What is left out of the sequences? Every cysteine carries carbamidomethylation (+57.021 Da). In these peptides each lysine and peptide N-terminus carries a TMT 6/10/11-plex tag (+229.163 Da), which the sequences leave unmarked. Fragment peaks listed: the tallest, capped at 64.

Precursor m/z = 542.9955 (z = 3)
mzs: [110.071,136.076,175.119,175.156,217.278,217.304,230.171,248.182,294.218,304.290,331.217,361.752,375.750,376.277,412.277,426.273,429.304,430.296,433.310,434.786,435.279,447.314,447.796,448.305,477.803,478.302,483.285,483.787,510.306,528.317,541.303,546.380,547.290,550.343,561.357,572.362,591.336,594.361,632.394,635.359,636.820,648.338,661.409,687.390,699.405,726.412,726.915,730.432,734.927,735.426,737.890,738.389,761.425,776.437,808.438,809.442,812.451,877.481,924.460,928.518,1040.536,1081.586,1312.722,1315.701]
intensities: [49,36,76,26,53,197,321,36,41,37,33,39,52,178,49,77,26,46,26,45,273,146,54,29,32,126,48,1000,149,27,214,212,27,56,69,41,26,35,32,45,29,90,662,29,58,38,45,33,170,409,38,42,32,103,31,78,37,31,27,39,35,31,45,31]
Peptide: KYTN(deam)DVAK (99%)
Modifications: deamidation on N4 | Calculated monoisotopic mass: 1625.9597 Da | Cleavages seen: 7 of 7 | From protein: Endosome-lysosome associated apoptosis and autophagy regulator 1 (Elapor1, F1MAB2) | Organism: Rattus norvegicus | Precursor neutral mass: 1625.965 Da | Stretches of unproven order: none
Interpreted peaks: imm(Y) at 136.076, tag ion at 230.171, b1++ at 294.218, b2++ at 375.750, y1 at 376.277, b3++ at 426.273, y2-H2O at 429.304, y2 at 447.314, b4++ at 483.787, b5++ at 541.303, y3 at 546.380, y4 at 661.409, y5 at 776.437, y6 at 877.481, y7 at 1040.536, b5 at 1081.586

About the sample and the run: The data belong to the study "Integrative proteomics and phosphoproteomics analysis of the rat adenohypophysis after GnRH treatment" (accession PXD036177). Organism: Rattus norvegicus. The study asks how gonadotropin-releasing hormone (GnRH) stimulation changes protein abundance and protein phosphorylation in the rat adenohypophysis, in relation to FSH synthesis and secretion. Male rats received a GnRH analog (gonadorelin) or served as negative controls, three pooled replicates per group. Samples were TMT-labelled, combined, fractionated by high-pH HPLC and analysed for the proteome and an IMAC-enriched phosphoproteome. Sample conditions: material: adenohypophysis; multiplexed conditions: negative control and GnRH (gonadorelin) treated. Protease: trypsin. Instrument used: Q Exactive HF. Fragmentation used: HCD.